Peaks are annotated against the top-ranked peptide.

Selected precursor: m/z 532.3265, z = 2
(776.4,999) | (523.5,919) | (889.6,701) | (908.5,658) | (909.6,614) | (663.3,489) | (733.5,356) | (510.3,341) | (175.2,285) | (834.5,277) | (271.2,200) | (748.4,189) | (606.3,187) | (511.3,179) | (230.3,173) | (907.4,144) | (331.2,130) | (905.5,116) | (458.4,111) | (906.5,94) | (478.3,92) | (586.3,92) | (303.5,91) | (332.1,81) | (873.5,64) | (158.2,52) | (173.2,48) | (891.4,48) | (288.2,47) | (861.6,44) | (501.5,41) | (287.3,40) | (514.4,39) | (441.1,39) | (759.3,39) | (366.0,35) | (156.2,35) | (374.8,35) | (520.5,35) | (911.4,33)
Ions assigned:
* 175.2 = y(1)
* 288.2 = y(2)
* 458.4 = y(4)
* 586.3 = y(5)
* 733.5 = y(6)
* 331.2 = b(1)
* 478.3 = b(2)
* 606.3 = b(3)
* 663.3 = b(4)
* 776.4 = b(5)
* 889.6 = b(6)
* 158.2 = y(1)-NH3
* 271.2 = y(2)-NH3
* 759.3 = b(5)-NH3
* 748.4 = a(5)
* 861.6 = a(6)
* 523.5 = prec-H2O++
Possible peptides: {"(tmt)-TFQGILR": 0.99}
Modified residues: a TMT 6/10/11-plex tag on the N-terminus
Formula: C46[13C]4H83N12[15N]O12
Matched intensity: 60%
Protein: Eukaryotic translation initiation factor 3 subunit L (PAPYR_6321, A0ABQ8UFM6)
Residues: 284-290
Organism: Paratrimastix pyriformis
Precursor neutral mass: 1062.638 Da

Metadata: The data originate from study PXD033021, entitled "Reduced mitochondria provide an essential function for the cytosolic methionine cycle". Organism: Paratrimastix pyriformis. The protein sample was treated with trypsin for digestion. Setup: Orbitrap Fusion, CID. Fragment tolerance: 0.5 m/z.